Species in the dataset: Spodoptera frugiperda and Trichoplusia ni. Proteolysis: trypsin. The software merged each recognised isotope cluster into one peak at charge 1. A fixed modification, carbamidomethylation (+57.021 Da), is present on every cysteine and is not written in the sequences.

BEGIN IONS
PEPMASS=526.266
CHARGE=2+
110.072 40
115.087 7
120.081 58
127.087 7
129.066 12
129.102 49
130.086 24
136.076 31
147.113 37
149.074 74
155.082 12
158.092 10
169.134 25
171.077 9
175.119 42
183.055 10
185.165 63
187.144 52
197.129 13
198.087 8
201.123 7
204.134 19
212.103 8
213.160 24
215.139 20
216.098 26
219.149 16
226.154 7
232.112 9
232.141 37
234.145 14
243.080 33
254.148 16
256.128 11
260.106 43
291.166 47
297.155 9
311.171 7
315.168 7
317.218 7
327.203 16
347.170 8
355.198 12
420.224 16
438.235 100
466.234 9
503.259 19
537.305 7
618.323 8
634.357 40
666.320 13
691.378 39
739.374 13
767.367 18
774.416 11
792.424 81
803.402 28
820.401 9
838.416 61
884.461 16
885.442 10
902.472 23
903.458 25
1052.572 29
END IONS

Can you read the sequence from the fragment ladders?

At charge 2+, a precursor m/z of 526.266 gives a neutral mass of 1050.517 Da.

Reading the y ions from the C-terminus, with water plus a proton (19.018) as the start:
y1 147.113: +128.095 = K
y2 234.145: +87.032 = S
y3 291.166: +57.021 = G
y4 438.235: +147.069 = F
y5 537.305: +99.070 = V
y6 634.357: +97.052 = P
y7 691.378: +57.021 = G
y8 792.424: +101.046 = T
Gap between the last y ion and the whole peptide (MH+): 259.10 = a gap, perhaps C(+57.02) + V, or M + Q

Putting the steps together: [gap 259.10]TGPVFGSK. This is not a full sequence.

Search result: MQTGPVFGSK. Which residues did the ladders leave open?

259.10 = MQ (calculated 259.099)
Whole peptide: calculated 1050.517 Da, measured 1050.517.

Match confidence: very high, 99%
Fragment annotation: 147.113 -> y1 | 234.145 -> y2 | 291.166 -> y3 | 438.235 -> y4 | 537.305 -> y5 | 634.357 -> y6 | 691.378 -> y7 | 792.424 -> y8 | 260.106 -> b2 | 129.102 -> y1-H2O | 130.086 -> y1-NH3 | 420.224 -> y4-H2O | 774.416 -> y8-H2O | 902.472 -> y9-H2O | 903.458 -> y9-NH3 | 243.080 -> b2-NH3 | 232.112 -> a2 | 254.148 -> internal-GPV | 256.128 -> internal-TGP | 355.198 -> internal-TGPV | 120.081 -> immonium F